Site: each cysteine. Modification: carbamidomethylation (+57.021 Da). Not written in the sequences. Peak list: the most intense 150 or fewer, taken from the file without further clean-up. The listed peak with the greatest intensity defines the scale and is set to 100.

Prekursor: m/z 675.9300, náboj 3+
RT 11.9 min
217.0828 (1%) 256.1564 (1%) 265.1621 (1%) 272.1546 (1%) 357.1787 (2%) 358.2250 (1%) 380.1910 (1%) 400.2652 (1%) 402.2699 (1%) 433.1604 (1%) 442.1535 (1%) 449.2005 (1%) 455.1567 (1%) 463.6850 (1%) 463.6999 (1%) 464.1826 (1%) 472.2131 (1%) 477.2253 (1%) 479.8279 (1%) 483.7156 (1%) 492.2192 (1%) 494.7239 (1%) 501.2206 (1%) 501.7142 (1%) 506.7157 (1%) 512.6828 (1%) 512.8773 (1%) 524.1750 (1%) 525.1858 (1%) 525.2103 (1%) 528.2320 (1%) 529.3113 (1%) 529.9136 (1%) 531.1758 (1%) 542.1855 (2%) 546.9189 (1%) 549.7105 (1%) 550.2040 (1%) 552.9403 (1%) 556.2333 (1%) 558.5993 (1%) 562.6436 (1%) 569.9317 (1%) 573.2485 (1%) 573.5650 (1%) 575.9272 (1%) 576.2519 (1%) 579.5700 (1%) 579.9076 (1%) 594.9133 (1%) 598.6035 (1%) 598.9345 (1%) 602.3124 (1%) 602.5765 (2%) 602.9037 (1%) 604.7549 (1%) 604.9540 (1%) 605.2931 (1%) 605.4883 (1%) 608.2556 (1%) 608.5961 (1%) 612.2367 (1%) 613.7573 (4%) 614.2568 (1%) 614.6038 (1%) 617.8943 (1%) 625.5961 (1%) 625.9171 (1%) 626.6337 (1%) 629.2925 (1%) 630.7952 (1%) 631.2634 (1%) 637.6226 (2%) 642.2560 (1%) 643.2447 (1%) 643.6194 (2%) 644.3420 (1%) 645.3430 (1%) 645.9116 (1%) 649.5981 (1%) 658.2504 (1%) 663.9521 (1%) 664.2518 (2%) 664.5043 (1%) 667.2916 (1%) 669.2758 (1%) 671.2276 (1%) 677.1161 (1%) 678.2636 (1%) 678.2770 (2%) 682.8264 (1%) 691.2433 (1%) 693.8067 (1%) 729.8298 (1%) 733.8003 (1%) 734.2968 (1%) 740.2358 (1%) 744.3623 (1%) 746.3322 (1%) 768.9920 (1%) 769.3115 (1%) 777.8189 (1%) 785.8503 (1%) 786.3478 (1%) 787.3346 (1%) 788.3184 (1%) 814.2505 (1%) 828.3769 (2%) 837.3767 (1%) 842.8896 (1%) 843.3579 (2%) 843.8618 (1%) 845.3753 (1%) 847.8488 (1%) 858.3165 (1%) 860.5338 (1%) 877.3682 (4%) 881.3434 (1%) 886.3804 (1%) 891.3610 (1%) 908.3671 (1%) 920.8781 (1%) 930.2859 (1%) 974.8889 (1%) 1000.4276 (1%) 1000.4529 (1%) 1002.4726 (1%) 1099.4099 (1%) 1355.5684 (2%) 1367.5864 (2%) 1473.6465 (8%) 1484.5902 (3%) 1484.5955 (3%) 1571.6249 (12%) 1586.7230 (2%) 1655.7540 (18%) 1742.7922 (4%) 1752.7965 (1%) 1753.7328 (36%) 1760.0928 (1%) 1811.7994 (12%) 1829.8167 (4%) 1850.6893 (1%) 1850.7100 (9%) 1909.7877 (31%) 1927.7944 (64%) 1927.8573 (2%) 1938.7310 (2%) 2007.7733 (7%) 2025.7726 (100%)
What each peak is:
m/z 400.2652: y3 +KPR
m/z 529.3113: y4 +E
m/z 265.1621: y4++
m/z 644.3420: y5 +D
m/z 463.6850: y7++ +S[Phospho]D
m/z 549.7105: y9++ +GD
m/z 613.7573: y10++ +K
m/z 678.2770: y11++ +E
m/z 1484.5902: y12 +E
m/z 1571.6249: y13 +S
m/z 1938.7310: y16 +SS[Phospho]I
m/z 455.1567: b4
m/z 542.1855: b5 +S
m/z 671.2276: b6 +E
m/z 256.1564: y4-H2O++
m/z 828.3769: y7-H3PO4
m/z 472.2131: y8-H3PO4++
m/z 512.6828: y8-NH3++
m/z 1000.4276: y9-H3PO4
m/z 604.7549: y10-H2O++
m/z 629.2925: y11-H3PO4++
m/z 669.2758: y11-H2O++
m/z 693.8067: y12-H3PO4++
m/z 733.8003: y12-H2O++
m/z 1473.6465: y13-H3PO4
m/z 1586.7230: y14-H3PO4
m/z 1753.7328: y15-H3PO4
m/z 877.3682: y15-H3PO4++
m/z 920.8781: y16-H3PO4++
m/z 357.1787: b4-H3PO4
m/z 524.1750: b5-H2O
m/z 573.2485: b6-H3PO4
m/z 740.2358: b13-H2O++
m/z 2025.7726: parent
m/z 464.1826: y7++ isotope
m/z 614.2568: y10++ isotope
m/z 734.2968: y12-H2O++ isotope
Possible identities: {"SSS[Phospho]ISEEKGDS[Phospho]DDEKPR": 0.65, "S[Phospho]SSISEEKGDS[Phospho]DDEKPR": 0.20, "SS[Phospho]SISEEKGDS[Phospho]DDEKPR": 0.10}
Positional isomers that this scan does not fully resolve.
From protein: Apoptotic chromatin condensation inducer in the nucleus (ACIN1, Q9UKV3); Residues: 206-222; Species: Homo sapiens

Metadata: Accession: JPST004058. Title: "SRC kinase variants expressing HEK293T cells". The sample analysed here came from Homo sapiens. Sample details: strain: HEK293T; material: cell lysate; extract: TiO2 phosphopeptide enrichment. The proteins were cleaved with trypsin.